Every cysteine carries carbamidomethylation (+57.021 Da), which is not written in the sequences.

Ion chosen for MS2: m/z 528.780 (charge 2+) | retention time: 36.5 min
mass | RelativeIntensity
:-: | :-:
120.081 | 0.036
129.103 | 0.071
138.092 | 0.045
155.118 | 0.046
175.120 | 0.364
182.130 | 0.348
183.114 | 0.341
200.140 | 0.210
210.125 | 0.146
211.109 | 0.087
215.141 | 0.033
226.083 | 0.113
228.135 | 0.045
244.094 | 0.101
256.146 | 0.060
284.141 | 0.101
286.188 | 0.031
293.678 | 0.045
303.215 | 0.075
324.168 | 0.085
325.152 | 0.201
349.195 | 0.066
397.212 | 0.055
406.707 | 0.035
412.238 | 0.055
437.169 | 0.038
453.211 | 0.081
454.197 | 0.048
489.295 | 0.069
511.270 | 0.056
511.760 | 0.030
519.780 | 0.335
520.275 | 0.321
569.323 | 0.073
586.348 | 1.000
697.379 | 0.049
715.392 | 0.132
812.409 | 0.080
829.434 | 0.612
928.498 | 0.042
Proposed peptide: QVNEPWKR
Confidence: 90%
PTMs: none
Chemical formula: C47H73N15O13
Intensity explained: 81%
Species: Homo sapiens
Observed mass: 1055.545 Da
Residues the ladder does not order: none
Annotation: y1 (175.120), y2 (303.215), y3 (489.295), y4 (586.348), y4 2+ (293.678), y5 (715.392), y6 (829.434), y7 (928.498), b2 (228.135), y2-NH3 (286.188), y4-NH3 (569.323), y5-H2O (697.379), y5-H2O 2+ (349.195), y6-NH3 (812.409), y6-NH3 2+ (406.707), b2-H2O (210.125), b2-NH3 (211.109), b3-H2O (324.168), b3-NH3 (325.152), b4-H2O (453.211), b4-NH3 (454.197), a2 (200.140), precursor-H2O 2+ (519.780), precursor-NH3 2+ (520.275), internal-NE-H2O (226.083), internal-NE (244.094), internal-PW-CO (256.146), internal-PW (284.141), internal-PWK (412.238)

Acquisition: The origin of the sample is Homo sapiens. Which fragmentation method? HCD.